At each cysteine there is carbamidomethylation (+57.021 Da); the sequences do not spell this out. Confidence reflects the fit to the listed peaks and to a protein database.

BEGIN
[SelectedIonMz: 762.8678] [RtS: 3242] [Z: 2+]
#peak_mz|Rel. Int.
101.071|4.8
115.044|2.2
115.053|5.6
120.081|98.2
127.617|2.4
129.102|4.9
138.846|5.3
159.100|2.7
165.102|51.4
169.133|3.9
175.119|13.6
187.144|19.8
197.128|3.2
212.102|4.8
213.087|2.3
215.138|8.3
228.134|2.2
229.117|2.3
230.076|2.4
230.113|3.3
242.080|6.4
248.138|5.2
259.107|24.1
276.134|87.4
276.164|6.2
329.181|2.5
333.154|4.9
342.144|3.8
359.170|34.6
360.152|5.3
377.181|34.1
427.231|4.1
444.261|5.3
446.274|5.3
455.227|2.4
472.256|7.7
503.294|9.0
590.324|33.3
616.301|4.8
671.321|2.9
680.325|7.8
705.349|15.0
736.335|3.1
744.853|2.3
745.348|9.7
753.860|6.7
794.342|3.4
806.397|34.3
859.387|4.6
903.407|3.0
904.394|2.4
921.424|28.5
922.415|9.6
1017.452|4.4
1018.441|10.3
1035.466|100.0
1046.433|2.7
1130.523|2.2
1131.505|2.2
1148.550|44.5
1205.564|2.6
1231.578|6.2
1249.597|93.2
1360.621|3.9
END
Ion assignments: y1+ at 175.119, y2+ at 276.164, y4+ at 446.274, y5+ at 503.294, y6+ at 590.324, y7+ at 705.349, y8+ at 806.397, y9+ at 921.424, y10+ at 1035.466, y11+ at 1148.550, y12+ at 1249.597, b2+ at 276.134, b3+ at 377.181, y9-H2O+ at 903.407, y9-NH3+ at 904.394, y10-H2O+ at 1017.452, y10-NH3+ at 1018.441, y12-H2O++ at 616.301, y13-NH3+ at 1360.621, y13-H2O++ at 680.325, b2-NH3+ at 259.107, b3-H2O+ at 359.170, b3-NH3+ at 360.152, b4-H2O+ at 472.256, a2+ at 248.138, prec-H2O++ at 753.860, internal TI-CO at 187.144, internal TI-H2O at 197.128, internal QT-H2O at 212.102, internal TI at 215.138, internal IN at 228.134, internal ND at 230.076, internal QT at 230.113, internal TIN at 329.181, imm Q at 101.071, imm F at 120.081
Rank 1: FQTINDTDSGGLTR
ID confidence: confident
Mods: none
Chemical formula: C63H101N19O25
Share of listed intensity explained: 83%
Bonds covered: 11 of 13
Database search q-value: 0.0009
Source protein: Uncharacterized protein (Mp_1g09720, A0AAF6AND1)
Position in protein: 24-37
Observed mass: 1523.721 Da
Cleavage: one end was not made by the enzyme
Stretches of unproven order: F1-Q2, G11-L12

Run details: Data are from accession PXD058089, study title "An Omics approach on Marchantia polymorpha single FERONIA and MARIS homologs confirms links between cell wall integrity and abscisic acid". The sample analysed here came from Marchantia polymorpha. Sample conditions: run type: fraction series; material: thallus with rhizoids; pooled conditions: Tak-1, Tak-2, Mpfer-1, Mpmri-1; extract: strong cation exchange fractionation; fraction: SCX fraction 6. Proteolytic enzyme: trypsin. Peptides were fragmented with HCD and the spectra were recorded on Q Exactive Plus.